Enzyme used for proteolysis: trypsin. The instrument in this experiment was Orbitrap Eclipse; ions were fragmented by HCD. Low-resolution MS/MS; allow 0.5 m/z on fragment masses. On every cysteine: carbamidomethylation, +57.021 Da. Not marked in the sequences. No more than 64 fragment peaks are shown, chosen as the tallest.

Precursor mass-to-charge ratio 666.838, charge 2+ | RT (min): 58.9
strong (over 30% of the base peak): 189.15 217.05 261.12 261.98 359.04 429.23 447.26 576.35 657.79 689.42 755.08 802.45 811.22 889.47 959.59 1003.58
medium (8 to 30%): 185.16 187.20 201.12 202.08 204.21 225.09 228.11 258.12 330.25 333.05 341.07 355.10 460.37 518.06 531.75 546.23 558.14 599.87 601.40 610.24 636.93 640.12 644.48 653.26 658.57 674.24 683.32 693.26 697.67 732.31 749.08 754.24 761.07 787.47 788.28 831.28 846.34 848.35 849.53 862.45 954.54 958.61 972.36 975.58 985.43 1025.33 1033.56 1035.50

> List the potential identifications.
1) SELNSLLEGGEGK (0.99)

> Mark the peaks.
{"y10": 1003.58, "b2": 217.05, "y7": 689.42, "y9": 889.47, "y6": 576.35, "a2": 189.15, "y8": 802.45, "y5-H2O": 429.23, "y5": 447.26, "precursor-H2O++": 657.79, "b3": 330.25, "b6": 644.48, "y2": 204.21}

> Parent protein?
WD repeat-containing protein 35 (Wdr35, Q8BND3), residues 1124 to 1136.

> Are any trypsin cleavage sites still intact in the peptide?
Zero missed sites.